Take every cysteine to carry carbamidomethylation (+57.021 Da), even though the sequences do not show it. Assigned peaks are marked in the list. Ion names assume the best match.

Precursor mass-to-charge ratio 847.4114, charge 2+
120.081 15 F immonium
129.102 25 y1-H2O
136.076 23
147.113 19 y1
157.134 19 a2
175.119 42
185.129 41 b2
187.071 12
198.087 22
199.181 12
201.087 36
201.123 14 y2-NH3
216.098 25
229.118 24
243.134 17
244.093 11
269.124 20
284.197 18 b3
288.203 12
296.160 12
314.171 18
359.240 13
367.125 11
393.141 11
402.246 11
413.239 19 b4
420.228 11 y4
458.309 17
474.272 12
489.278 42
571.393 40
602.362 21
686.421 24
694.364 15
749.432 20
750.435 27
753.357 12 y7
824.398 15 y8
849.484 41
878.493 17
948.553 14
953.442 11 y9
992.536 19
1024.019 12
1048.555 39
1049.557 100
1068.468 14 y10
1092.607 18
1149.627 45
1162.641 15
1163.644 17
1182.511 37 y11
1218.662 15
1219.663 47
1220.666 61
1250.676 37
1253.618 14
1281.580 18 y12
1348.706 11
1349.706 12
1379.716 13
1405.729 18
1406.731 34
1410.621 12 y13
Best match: ALVEVNDEAGFEAMAK
Certainty: firm, 99%
Modifications: none
Monoisotopic mass: 1692.8029 Da
Explained intensity: 21%
Cleavages seen: 10 of 15
Protein match: Phosphoribosylformylglycinamidine synthase subunit PurL (purL, A0AA86AMW5)
Protein's organism: Sulfurospirillum multivorans
Looks chimeric with: GASAGEGLGNQFLSNIR [z=2] - 175.119: y1; 216.098: b3; 288.203: y2; 402.246: y3; 489.278: y4; 602.362: y5; 749.432: y6; 1048.555: y9; 1218.662: y11

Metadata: The study's record names Sulfurospirillum multivorans and Sulfurospirillum cavolei NBRC 109482. Sample conditions: material: cells; extract: crude extract, short SDS gel cleanup. The enzyme used for digestion was trypsin. Spectra were recorded on Orbitrap Fusion using HCD fragmentation.